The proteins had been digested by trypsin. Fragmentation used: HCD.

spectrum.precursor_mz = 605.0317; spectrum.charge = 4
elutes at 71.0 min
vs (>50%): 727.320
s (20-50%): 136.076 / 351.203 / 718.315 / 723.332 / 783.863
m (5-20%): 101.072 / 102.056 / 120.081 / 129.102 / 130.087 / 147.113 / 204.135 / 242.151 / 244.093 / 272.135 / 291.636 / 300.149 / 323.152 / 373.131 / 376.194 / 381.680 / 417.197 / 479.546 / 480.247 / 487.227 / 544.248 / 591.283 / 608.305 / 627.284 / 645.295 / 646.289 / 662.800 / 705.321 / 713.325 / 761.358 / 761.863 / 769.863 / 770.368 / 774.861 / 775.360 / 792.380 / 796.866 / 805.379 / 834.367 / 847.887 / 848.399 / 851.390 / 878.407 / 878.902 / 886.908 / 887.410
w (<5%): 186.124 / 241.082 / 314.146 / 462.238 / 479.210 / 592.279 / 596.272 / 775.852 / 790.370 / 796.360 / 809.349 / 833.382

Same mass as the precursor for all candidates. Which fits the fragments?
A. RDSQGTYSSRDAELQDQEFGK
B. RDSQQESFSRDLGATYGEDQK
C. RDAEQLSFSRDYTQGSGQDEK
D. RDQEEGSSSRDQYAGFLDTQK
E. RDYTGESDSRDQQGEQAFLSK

A fits best. Totals of matched b and y ions: 20 for A, 3 for B, 3 for C, 2 for D and 4 for E.

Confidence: 99%
Fragment annotation:
147.113  y1 +K
204.135  y2 +G
351.203  y3 +F
480.247  y4 +E
608.305  y5 +Q
723.332  y6 +D
851.390  y7 +Q
761.863  y13²⁺
805.379  y14²⁺ +S
886.908  y15²⁺ +Y
272.135  b2 +RD
487.227  b4 +SQ
544.248  b5 +G
645.295  b6 +T
323.152  b6²⁺
627.284  b11²⁺
662.800  b12²⁺ +A
727.320  b13²⁺ +E
783.863  b14²⁺ +L
847.887  b15²⁺ +Q
129.102  y1-H2O
130.087  y1-NH3
186.124  y2-H2O
462.238  y4-H2O
591.283  y5-NH3
705.321  y6-H2O
833.382  y7-H2O
834.367  y7-NH3
417.197  y7-H2O²⁺
796.866  y14-NH3²⁺
314.146  b6-H2O²⁺
718.315  b13-H2O²⁺
774.861  b14-H2O²⁺
242.151  int LQ
244.093  int QD
101.072  imm(Q)
102.056  imm(E)
120.081  imm(F)
136.076  imm(Y)
775.360  b14-H2O²⁺ isotope
887.410  y15²⁺ isotope